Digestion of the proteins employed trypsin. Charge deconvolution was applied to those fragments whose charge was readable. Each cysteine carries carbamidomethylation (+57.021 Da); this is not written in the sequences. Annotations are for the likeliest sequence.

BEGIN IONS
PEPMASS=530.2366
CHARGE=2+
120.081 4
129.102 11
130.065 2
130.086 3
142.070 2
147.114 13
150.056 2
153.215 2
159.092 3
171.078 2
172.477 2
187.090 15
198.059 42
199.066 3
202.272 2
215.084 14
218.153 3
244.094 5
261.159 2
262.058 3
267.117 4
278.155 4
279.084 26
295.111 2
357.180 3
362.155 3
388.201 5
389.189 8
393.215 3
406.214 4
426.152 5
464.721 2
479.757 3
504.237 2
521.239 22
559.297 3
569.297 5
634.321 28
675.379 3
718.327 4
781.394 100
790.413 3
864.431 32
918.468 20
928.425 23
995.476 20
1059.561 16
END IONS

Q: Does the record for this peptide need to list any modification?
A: Modified: yes (oxidation on M2).

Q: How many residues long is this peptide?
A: 8 amino acid residues.

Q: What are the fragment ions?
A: 147.114 is y(1); 278.155 is y(2); 406.214 is y(3); 521.239 is y(4); 634.321 is y(5); 781.394 is y(6); 928.425 is y(7); 464.721 is y(7)(2+); 279.084 is b(2); 426.152 is b(3); 129.102 is y(1)-H2O; 130.086 is y(1)-NH3; 388.201 is y(3)-H2O; 389.189 is y(3)-NH3; 864.431 is y(7)-CH4SO; 215.084 is b(2)-CH4SO; 362.155 is b(3)-CH4SO; 718.327 is b(6)-CH4SO; 244.094 is DQ internal; 261.159 is FL internal; 267.117 is M[+15.9949]F-CO internal; 295.111 is M[+15.9949]F internal; 357.180 is LDQ internal; 120.081 is F immonium

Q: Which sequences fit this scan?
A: MM[+15.9949]FLDQMK
Confidence: almost certain, 98%

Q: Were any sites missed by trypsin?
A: There are none.

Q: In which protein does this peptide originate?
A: Protein krasavietz (LOC118277949, A0A9R0EQT0, Spodoptera frugiperda), residues 392 to 399 (other genes whose proteins hold it: 2).

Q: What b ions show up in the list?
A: b2 and b3.